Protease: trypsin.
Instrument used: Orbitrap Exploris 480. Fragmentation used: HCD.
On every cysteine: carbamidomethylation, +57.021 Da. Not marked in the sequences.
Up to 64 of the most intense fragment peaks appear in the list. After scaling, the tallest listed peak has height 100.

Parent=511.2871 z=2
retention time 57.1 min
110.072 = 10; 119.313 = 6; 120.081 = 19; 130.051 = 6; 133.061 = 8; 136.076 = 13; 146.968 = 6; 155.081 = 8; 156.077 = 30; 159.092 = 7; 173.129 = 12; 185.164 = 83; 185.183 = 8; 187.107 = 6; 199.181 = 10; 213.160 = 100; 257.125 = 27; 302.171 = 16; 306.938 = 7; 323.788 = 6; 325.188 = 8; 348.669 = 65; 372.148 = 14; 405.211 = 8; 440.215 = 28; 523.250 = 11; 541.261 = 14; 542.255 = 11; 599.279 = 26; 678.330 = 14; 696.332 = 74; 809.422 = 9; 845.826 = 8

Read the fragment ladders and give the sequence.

The neutral mass calculated from the precursor m/z 511.2871 and charge 2+ is 1020.560 Da.

Stepping through the y ions from the C-terminus, beginning from water plus a proton (19.018):
y1 156.077: +137.059 = H
y2 257.125: +101.048 = T
y3 372.148: +115.023 = D
y5 542.255: +170.107 = possibly A + V, or G + L/I (order not shown)
y6 599.279: +57.024 = G
y7 696.332: +97.053 = P
y8 809.422: +113.090 = L/I
Step from the last y ion to MH+: 212.14 = possibly L/I + V (order not shown)

So far the sequence reads <212.14>LPG<170.107>DTH, with masses in place of the unread parts. Read L as L or I.

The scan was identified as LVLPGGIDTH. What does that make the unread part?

212.14 Da is LV, whose residues add up to 212.152.
170.107 Da is GI, whose residues add up to 170.106.
Peptide mass: 1020.560 Da (calculated).

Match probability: 99%
Peak identities: 110.072 = immonium H, 155.081 = int. PG, 156.077 = y1, 185.164 = a2, 213.160 = b2, 257.125 = y2, 325.188 = int. LPGG, 348.669 = y7++, 372.148 = y3, 405.211 = y8++, 440.215 = int. PGGID, 541.261 = int. PGGIDT, 542.255 = y5, 599.279 = y6, 696.332 = y7, 809.422 = y8